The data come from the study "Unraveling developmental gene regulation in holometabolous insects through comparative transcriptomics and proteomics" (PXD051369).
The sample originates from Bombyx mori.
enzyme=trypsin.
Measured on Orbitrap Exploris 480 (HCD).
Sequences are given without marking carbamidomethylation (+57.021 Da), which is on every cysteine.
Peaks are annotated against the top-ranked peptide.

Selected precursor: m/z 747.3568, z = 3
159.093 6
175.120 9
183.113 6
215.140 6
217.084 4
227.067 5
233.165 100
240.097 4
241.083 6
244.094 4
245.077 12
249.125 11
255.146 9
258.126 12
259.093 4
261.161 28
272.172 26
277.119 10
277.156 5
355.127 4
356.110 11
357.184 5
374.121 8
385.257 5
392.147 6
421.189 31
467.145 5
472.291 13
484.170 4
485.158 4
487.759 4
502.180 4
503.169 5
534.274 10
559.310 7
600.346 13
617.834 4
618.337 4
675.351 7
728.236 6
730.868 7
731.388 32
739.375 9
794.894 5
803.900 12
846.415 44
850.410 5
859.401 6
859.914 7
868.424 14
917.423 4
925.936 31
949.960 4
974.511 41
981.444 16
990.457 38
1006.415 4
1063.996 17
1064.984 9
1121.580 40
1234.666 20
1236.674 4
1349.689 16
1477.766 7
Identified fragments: 175.120 = y1, 217.084 = internal ED-CO, 227.067 = internal ED-H2O, 233.165 = a2, 241.083 = internal EE-H2O, 244.094 = internal QD, 245.077 = internal ED, 249.125 = internal FE-CO, 255.146 = y2-NH3, 259.093 = internal EE, 261.161 = b2, 272.172 = y2, 277.119 = internal FE, 356.110 = internal EDE-H2O, 374.121 = internal EDE, 385.257 = y3, 392.147 = internal FED, 472.291 = y4, 487.759 = y8++, 502.180 = internal DEEQ, 600.346 = y5, 617.834 = y10++, 618.337 = y10++ isotope, 675.351 = y11++, 730.868 = y12-NH3++, 731.388 = y6, 739.375 = y12++, 794.894 = y13-H2O++, 803.900 = y13++, 846.415 = y7, 859.914 = y14-NH3++, 868.424 = y14++, 917.423 = y15-NH3++, 925.936 = y15++, 974.511 = y8, 981.444 = y16-H2O++, 990.457 = y16++, 1063.996 = y17++, 1121.580 = y9, 1234.666 = y10, 1349.689 = y11
ID: LFEDEEQDLFKDMQSLPR, 99%
PTMs: none
Error: +0.8 ppm
Bond coverage: 17 of 17
Order not fixed by the main ion series: none